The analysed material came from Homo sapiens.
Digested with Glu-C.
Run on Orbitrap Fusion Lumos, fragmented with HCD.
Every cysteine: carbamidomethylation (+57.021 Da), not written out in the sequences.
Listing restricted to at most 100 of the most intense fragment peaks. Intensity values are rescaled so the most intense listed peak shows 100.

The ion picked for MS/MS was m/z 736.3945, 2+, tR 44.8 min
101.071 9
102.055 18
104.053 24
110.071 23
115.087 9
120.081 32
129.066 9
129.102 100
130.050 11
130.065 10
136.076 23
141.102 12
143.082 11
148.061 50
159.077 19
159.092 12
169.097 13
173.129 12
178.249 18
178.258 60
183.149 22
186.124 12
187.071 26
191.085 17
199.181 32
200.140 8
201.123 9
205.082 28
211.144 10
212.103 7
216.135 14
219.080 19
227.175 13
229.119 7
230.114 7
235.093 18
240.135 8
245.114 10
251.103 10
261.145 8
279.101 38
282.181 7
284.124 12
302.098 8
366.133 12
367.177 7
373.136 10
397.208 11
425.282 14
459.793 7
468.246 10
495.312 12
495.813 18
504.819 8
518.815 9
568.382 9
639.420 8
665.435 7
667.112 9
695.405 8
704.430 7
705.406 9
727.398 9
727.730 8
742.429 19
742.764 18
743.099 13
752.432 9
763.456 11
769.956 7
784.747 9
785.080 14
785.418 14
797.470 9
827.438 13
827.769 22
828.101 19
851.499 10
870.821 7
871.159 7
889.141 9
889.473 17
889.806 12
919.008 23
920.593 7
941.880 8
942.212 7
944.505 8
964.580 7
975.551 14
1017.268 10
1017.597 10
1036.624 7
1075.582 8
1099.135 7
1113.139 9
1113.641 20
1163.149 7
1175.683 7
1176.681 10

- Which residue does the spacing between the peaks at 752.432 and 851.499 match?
  A gap of 99.067 fits valine (V), residue mass 99.068.

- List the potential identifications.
  DAPIAKVGVLAASME
Match confidence: 99%
Also possible: nothing close

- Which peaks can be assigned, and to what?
  148.06 [y1], 279.10 [y2], 187.07 [b2], 104.05 [M immonium], 159.08 [a2], 102.06 [E immonium], 284.12 [b3], 366.13 [y3], 397.21 [b4], 130.05 [y1-18], 468.25 [b5], 851.50 [b9], 1176.68 [b13-18 iso1], 752.43 [b8], 695.41 [b7], 1075.58 [y11], 282.18 [internal API], 1175.68 [b13-18], 212.10 [internal AAS-18], 230.11 [internal AAS], 964.58 [b10]

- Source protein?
  LIM domain and actin-binding protein 1 (LIMA1, Q9UHB6), residues 495 to 509.

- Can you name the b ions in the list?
  b2, b3, b4, b5, b7, b8, b9 and b10.

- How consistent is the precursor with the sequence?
  The error is -0.5 ppm, given a calculated m/z of 736.3949.

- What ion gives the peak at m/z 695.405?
  The annotation at m/z 695.405 is b7, which stands for the first 7 residues (DAPIAKV), charge 1+.